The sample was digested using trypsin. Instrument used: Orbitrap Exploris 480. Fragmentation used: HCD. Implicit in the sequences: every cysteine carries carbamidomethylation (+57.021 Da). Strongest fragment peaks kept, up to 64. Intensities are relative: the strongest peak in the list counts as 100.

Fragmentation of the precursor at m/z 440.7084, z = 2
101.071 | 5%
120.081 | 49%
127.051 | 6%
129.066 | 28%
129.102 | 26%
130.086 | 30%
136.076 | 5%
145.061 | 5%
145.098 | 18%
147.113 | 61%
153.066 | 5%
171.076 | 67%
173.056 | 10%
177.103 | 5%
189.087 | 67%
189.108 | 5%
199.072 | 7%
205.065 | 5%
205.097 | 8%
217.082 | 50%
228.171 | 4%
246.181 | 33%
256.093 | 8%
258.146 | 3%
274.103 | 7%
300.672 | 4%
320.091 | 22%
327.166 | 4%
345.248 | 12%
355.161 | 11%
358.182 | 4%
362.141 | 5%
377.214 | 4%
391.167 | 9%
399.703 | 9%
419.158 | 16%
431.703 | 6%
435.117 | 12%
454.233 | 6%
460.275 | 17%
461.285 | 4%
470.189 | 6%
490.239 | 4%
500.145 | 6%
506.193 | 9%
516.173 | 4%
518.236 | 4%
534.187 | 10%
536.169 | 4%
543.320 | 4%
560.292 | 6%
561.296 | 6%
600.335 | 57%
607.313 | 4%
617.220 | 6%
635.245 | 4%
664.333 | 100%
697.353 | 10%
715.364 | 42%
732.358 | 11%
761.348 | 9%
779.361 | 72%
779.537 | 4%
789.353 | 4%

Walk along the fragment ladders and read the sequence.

The neutral mass is 879.402 Da for the 2+ precursor at m/z 440.7084.

y series read C-terminus first; origin at water plus a proton (19.018):
y1 147.113: +128.095 = K
y2 246.181: +99.068 = V
y3 345.248: +99.067 = V
y4 460.275: +115.027 = D
y5 607.313: +147.038 = M(+15.99)
y6 664.333: +57.020 = G
y7 779.361: +115.028 = D
Last y -> MH+ (whole peptide): 101.05 = T

b ladder, starting at 1.007 for a proton, read from the N-terminus:
b2 217.082: +216.075 = a mass that would fit D + T, or E + S
b3 274.103: +57.021 = G
b5 536.169: +262.066 = a mass that would fit D + M(+15.99), or M + M
Last b ion to whole peptide (MH+, less water): 326.23 = residues not identified by this step

With a calculated mass of 879.401 Da, TDGM[Oxidation]DVVK is the matched peptide.

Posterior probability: 0.99
Fragment ions:
147.113  y1 +K
246.181  y2 +V
345.248  y3 +V
460.275  y4 +D
607.313  y5 +M[Oxidation]
664.333  y6 +G
779.361  y7 +D
217.082  b2 +TD
274.103  b3 +G
536.169  b5 +M[Oxidation]D
129.102  y1-H2O
130.086  y1-NH3
228.171  y2-H2O
600.335  y6-CH4SO
715.364  y7-CH4SO
761.348  y7-H2O
199.072  b2-H2O
256.093  b3-H2O
617.220  b6-H2O
189.087  a2
431.703  prec-H2O++
145.061  internal DG-CO
173.056  internal DG
205.065  internal GM[Oxidation]
320.091  internal DGM[Oxidation]
362.141  internal M[Oxidation]DV
419.158  internal GM[Oxidation]DV
435.117  internal DGM[Oxidation]D